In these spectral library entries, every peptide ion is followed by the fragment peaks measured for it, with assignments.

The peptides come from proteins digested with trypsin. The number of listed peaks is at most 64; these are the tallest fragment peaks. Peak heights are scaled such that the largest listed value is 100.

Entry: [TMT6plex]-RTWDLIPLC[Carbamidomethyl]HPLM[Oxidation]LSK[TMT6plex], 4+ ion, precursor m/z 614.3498
m=110.071 i=100 imm. H
m=120.081 i=14
m=133.043 i=16 imm. C(cam)
m=175.118 i=4
m=180.101 i=4
m=183.149 i=36 IP-CO internal
m=211.144 i=23 IP internal
m=215.179 i=4
m=215.189 i=4
m=215.199 i=4
m=230.169 i=18 tag ion
m=235.118 i=4 HP internal
m=248.180 i=25
m=270.101 i=4 C[Carbamidomethyl]H-CO internal
m=280.164 i=5
m=294.180 i=4
m=298.096 i=4 C[Carbamidomethyl]H internal
m=358.179 i=7 PLM[Oxidation] internal
m=358.722 i=10
m=371.173 i=12 PLC[Carbamidomethyl] internal
m=376.275 i=22 y1
m=394.715 i=49 b4++
m=435.287 i=4 y6-CH4SO++
m=435.787 i=4 y6-CH4SO++ M+1
m=451.257 i=19 b5++
m=458.280 i=6 y6-H2O++
m=463.306 i=38 y2
m=467.283 i=4 y6++
m=480.238 i=6
m=493.802 i=7
m=498.611 i=4
m=507.799 i=34 b6++
m=508.233 i=5 PLC[Carbamidomethyl]H internal
m=516.266 i=5
m=556.324 i=14 b7++
m=559.326 i=4
m=569.841 i=4
m=576.390 i=30 y3
m=577.821 i=4
m=578.323 i=4
m=587.323 i=12
m=592.350 i=4
m=621.880 i=4
m=632.403 i=3
m=647.379 i=13
m=659.427 i=39 y4-CH4SO
m=678.888 i=12
m=686.390 i=7
m=688.898 i=3
m=692.883 i=16 b9++
m=723.425 i=7 y4
m=761.912 i=5
m=771.398 i=10 b4-NH3
m=772.513 i=12 y5-CH4SO
m=788.421 i=17 b4
m=833.463 i=5
m=869.563 i=23 y6-CH4SO
m=884.482 i=4 b5-NH3
m=901.507 i=14 b5
m=986.601 i=5 a6
m=1014.592 i=14 b6
m=1196.724 i=4
m=1224.730 i=5 b8
m=1293.738 i=6
Estimated confidence: 99%

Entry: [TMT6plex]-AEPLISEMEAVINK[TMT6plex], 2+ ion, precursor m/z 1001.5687
m=137.613 i=9
m=188.159 i=14
m=211.146 i=8
m=215.122 i=12
m=215.141 i=11
m=215.151 i=11
m=230.169 i=100 tag ion
m=254.083 i=8
m=261.213 i=9
m=273.212 i=29 a1
m=301.206 i=62 b1
m=301.295 i=10
m=376.274 i=27 y1
m=402.254 i=36 a2
m=430.158 i=10
m=430.248 i=89 b2
m=490.317 i=30 y2
m=527.300 i=13 b3
m=586.861 i=10
m=603.400 i=33 y3
m=612.392 i=23 a4
m=640.385 i=48 b4
m=725.471 i=15 a5
m=753.467 i=28 b5
m=773.503 i=17 y5
m=969.529 i=12
m=1229.619 i=11 b9
m=1249.651 i=13 y9
m=1300.664 i=9 b10
m=1350.233 i=9
Estimated confidence: 99%

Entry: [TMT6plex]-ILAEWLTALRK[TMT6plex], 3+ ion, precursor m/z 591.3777
m=110.071 i=24
m=120.081 i=15
m=133.085 i=9
m=136.075 i=5
m=157.132 i=12
m=159.091 i=27 imm. W
m=159.133 i=4
m=175.118 i=7
m=175.155 i=8
m=185.128 i=7
m=186.152 i=4
m=188.159 i=9
m=197.128 i=4
m=214.565 i=25
m=214.578 i=4
m=230.169 i=100 tag ion
m=248.180 i=60
m=272.173 i=4
m=315.258 i=19 a1
m=338.206 i=13
m=343.253 i=29 b1
m=376.275 i=33 y1
m=435.246 i=12
m=441.269 i=5
m=456.336 i=15 b2
m=456.768 i=17
m=470.765 i=25
m=484.819 i=3
m=515.348 i=8 y2-NH3
m=521.286 i=19
m=527.328 i=3
m=527.374 i=13 b3
m=535.286 i=30
m=558.856 i=14 y7++
m=577.839 i=4
m=623.876 i=4
m=628.428 i=19 y3-NH3
m=656.415 i=43 b4
m=658.895 i=10 y9++
m=675.403 i=5
m=698.926 i=4 b10++
m=699.467 i=8 y4-NH3
m=707.933 i=15
m=715.436 i=26 y10++
m=771.979 i=8
m=786.990 i=6
m=799.485 i=8
m=800.516 i=17 y5-NH3
m=807.496 i=17
m=807.996 i=39
m=808.499 i=52
m=814.499 i=5 a5
m=817.540 i=5 y5
m=842.493 i=21 b5
m=913.600 i=5 y6-NH3
m=930.620 i=6 y6
m=955.577 i=6 b6
m=1116.698 i=6 y7
m=1258.729 i=5
m=1272.740 i=5
m=1273.745 i=6
m=1316.785 i=6 y9
m=1457.866 i=5
m=1459.859 i=5
Estimated confidence: 99%

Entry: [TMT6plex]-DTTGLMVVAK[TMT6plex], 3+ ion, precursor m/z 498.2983
m=110.072 i=34
m=113.040 i=9
m=155.081 i=91
m=158.136 i=8
m=160.042 i=8
m=169.097 i=8
m=169.133 i=11
m=173.092 i=49
m=175.119 i=17
m=175.156 i=11
m=178.053 i=11
m=183.113 i=27
m=187.108 i=75
m=188.159 i=9
m=197.128 i=10
m=199.071 i=11
m=201.087 i=38
m=206.943 i=8
m=209.128 i=8
m=217.081 i=8
m=227.066 i=25
m=230.170 i=100 tag ion
m=245.077 i=47
m=248.180 i=19
m=254.148 i=8
m=267.098 i=11
m=273.212 i=8
m=280.129 i=16
m=282.144 i=8
m=284.124 i=15
m=298.139 i=63
m=301.207 i=12
m=308.124 i=10
m=312.084 i=9
m=312.155 i=11
m=316.113 i=18
m=345.199 i=8 b1
m=359.252 i=8 y1-NH3
m=369.178 i=8
m=376.276 i=72 y1
m=409.172 i=15
m=424.739 i=10
m=427.182 i=10
m=438.737 i=10
m=447.312 i=87 y2
m=476.646 i=15
m=546.379 i=63 y3
m=547.290 i=14 b3
m=568.806 i=13
m=597.334 i=11
m=604.312 i=64 b4
m=645.452 i=10 y4
m=668.372 i=20
m=668.872 i=60
m=689.401 i=26 a5
m=712.321 i=11
m=717.398 i=78 b5
m=765.770 i=9
m=848.438 i=50 b6
m=852.472 i=10
m=1177.609 i=11
m=1179.614 i=15
m=1181.609 i=11
m=1183.633 i=13
Estimated confidence: 99%